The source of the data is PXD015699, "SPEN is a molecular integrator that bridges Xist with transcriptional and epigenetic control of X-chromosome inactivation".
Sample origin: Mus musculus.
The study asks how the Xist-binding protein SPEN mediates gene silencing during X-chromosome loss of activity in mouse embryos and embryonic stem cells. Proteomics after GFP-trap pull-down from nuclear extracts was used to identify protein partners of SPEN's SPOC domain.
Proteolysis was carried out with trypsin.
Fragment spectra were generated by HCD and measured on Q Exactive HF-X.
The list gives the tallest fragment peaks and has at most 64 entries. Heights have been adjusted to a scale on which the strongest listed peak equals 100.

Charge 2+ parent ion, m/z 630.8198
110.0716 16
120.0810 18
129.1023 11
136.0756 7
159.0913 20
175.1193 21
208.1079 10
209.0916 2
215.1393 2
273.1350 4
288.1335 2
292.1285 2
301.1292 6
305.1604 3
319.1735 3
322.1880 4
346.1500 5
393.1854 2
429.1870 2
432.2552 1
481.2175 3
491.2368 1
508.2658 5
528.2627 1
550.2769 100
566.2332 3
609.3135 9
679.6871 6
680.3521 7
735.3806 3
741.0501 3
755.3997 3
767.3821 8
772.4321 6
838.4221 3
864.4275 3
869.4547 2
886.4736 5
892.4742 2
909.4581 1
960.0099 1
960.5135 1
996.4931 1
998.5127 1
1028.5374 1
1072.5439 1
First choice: STWNSGPVLGSR
Assignment confidence: 0.99
Other candidates: none found
Calculated monoisotopic mass: 1259.6258 Da
From protein: Ubiquitin carboxyl-terminal hydrolase 54 (Usp54, Q8BL06)
Residues whose order the peaks leave open: S1-T2, S5-V8, G10-S11
Peak labels:
| m/z | ion |
|---|---|
| 175.1193 | y(1) |
| 319.1735 | y(3) |
| 432.2552 | y(4) |
| 772.4321 | y(8) |
| 886.4736 | y(9) |
| 1072.5439 | y(10) |
| 755.3997 | y(8)-NH3 |
| 869.4547 | y(9)-NH3 |
| 528.2627 | y(10)-NH3 2+ |
| 159.0913 | imm. W |